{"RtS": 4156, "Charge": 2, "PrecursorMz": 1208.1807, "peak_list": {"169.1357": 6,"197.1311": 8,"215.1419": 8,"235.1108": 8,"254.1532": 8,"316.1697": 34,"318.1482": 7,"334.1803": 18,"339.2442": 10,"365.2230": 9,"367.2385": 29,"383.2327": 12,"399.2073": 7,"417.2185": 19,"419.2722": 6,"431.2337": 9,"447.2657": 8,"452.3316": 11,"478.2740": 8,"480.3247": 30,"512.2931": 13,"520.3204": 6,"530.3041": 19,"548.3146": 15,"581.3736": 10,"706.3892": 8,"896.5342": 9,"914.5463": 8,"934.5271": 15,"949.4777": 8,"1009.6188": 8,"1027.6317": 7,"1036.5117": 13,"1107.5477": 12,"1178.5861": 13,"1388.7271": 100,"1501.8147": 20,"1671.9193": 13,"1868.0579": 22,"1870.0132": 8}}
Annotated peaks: none made
Leading candidate: not identified
Neutral mass: 2414.347 Da

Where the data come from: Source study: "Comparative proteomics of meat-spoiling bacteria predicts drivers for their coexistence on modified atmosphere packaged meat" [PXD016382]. Sample details: material: bacterial cells; medium: meat simulation medium; time: exponential growth phase. Enzymatic digestion was performed using trypsin. The instrument was Q Exactive HF-X, and the fragmentation method was HCD.